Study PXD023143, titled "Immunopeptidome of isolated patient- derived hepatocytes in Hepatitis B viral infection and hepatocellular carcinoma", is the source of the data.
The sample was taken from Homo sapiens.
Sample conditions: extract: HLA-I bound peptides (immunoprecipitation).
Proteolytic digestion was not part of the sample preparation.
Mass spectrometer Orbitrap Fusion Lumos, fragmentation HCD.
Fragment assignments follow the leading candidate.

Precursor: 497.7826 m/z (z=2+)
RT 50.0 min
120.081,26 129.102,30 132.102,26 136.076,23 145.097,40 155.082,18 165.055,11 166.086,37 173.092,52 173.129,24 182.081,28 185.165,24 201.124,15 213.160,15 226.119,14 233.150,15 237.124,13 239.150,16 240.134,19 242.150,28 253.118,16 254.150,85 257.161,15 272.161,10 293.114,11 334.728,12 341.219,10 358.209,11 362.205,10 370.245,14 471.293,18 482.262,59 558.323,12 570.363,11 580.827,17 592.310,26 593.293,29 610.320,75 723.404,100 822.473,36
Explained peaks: {"166.09": "y1+ +F", "253.12": "y2+ +S", "482.26": "y4+ +KT", "610.32": "y5+ +Q", "723.40": "y6+ +L", "362.21": "y6++", "822.47": "y7+ +V", "173.09": "b2+ +AT", "272.16": "b3+ +V", "592.31": "y5-H2O+", "593.29": "y5-NH3+", "155.08": "b2-H2O+", "254.15": "b3-H2O+", "145.10": "a2+", "173.13": "int(TV-CO)", "185.17": "int(VL-CO)", "201.12": "int(TV)", "213.16": "int(VL)", "242.15": "int(LQ)", "257.16": "int(QK)", "341.22": "int(VLQ)", "358.21": "int(QKT)", "370.25": "int(LQK)", "471.29": "int(LQKT)", "120.08": "imm F"}
Candidate: ATVLQKTSF
P(correct): 0.99
Modifications: none; Molecular formula: C45H75N11O14; Error: +1.2 ppm; Explained intensity: 76%; Organism: Homo sapiens; Residues the ladder does not order: A1-T2, K6-T7